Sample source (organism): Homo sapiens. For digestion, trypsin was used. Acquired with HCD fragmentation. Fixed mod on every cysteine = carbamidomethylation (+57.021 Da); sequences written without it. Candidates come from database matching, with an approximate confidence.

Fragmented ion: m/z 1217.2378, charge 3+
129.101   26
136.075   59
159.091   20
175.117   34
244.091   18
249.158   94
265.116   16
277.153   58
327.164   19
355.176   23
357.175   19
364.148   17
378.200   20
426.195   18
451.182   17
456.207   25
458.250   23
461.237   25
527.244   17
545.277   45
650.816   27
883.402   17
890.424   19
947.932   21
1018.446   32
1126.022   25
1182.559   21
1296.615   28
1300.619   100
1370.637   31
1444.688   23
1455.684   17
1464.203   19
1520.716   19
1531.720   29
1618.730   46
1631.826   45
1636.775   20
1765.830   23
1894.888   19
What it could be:
- LYTTDQSTFDILQDLEFSSGSPGKETNESPWR at M+1	high
Modifications: none; Molecular formula: C160H238N40O58; Monoisotopic mass: 3647.6904 Da; Matched intensity: 80%; Bonds covered: 16 of 31; Residues whose order the peaks leave open: L1-Y2, T4-Q6, S7-F9, D10-I11, Q13-L15, G20-S21, P22-K24, E25-E28, P30-W31
Annotation: 136.075: Imm-Y; 159.091: Imm-W; 175.117: y1; 244.091: int DQ; 249.158: a2; 265.116: int YT; 277.153: b2; 357.175: int LQD; 364.148: int TFD; 378.200: b3; 451.182: int STFD; 458.250: y3; 461.237: b4-H2O; 545.277: y4; 650.816: y11^2; 883.402: y16^2; 947.932: y17^2; 1018.446: y8; 1126.022: y20^2; 1182.559: y21^2; 1296.615: y23^2; 1300.619: y11; 1370.637: y12-NH3; 1444.688: y13; 1455.684: y26-NH3^2; 1464.203: y26^2; 1531.720: y14; 1618.730: y15; 1765.830: y16; 1894.888: y17